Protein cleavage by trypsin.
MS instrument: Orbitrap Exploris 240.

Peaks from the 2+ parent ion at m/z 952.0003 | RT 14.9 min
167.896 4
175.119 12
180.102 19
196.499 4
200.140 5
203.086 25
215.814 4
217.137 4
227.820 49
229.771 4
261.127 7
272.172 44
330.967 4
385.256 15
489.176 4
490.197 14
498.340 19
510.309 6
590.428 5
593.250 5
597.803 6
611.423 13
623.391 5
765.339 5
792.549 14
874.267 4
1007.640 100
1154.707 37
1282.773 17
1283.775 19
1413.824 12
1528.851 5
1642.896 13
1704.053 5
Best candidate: LM[+15.9949]NDMQFPWLILIPR
Est. probability: 0.99
Chemical formula: C89H139N21O21S2 | Calculated monoisotopic mass: 1901.9896 Da | Precursor error: -1.9 ppm | Matched intensity: 67% | Cleavages seen: 11 of 14 | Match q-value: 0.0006 | Observed mass: 1901.986 Da | Residues whose order the peaks leave open: L1-M2, P8-L10
Peak identities: 1007.64 y8 | 272.17 y2 | 1154.71 y9 | 1283.78 y10 iso1 | 498.34 y4 | 1282.77 y10 | 385.26 y3 | 490.20 b4 | 611.42 y5 | 1642.90 y13 | 1413.82 y11 | 175.12 y1 | 261.13 b2 | 510.31 PWLI internal | 1528.85 y12 | 623.39 PWLIL internal | 489.18 NDMQ internal